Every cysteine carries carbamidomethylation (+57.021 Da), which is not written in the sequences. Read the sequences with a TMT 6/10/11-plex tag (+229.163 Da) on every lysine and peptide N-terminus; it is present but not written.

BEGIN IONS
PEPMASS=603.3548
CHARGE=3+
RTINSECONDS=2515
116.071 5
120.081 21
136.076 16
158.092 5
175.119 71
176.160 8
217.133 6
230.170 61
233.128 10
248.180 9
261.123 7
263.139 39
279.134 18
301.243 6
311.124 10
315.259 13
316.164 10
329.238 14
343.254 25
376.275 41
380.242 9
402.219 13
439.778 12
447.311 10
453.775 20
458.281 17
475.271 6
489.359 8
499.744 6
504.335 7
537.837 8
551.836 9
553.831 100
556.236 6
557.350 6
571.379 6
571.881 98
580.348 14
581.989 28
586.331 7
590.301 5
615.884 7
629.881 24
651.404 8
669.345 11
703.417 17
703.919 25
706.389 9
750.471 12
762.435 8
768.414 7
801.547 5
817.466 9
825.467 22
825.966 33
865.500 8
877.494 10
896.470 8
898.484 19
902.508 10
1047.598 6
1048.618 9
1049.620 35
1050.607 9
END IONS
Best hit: GDKFPVGVFVER, 99%
Modifications: only the fixed ones; Calculated monoisotopic mass: 1807.0398 Da; Mass error: +1.5 ppm; Bonds covered: 8 of 11; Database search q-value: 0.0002; Neutral mass: 1807.043 Da; Order taken from the database: G1-D2, P5-V6, V10-E11
Identified fragments:
| m/z | ion |
|---|---|
| 120.08 | imm. F |
| 158.09 | y1-NH3 |
| 175.12 | y1 |
| 230.17 | whole tag |
| 380.24 | b3²⁺ |
| 402.22 | b2 |
| 453.78 | b4²⁺ |
| 551.84 | b6²⁺ |
| 580.35 | b7²⁺ |
| 629.88 | b8²⁺ |
| 703.42 | b9²⁺ |
| 703.92 | y10²⁺ |
| 706.39 | y6 |
| 817.47 | b11²⁺ |
| 902.51 | y8 |

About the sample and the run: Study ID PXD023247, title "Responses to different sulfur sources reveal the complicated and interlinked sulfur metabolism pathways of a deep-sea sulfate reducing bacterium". The analysed material came from Oceanidesulfovibrio marinus. Experimental condition: run type: fraction series; strain: CS1; material: cells. The protease used was trypsin. Instrument = Q Exactive Plus; fragmentation = HCD.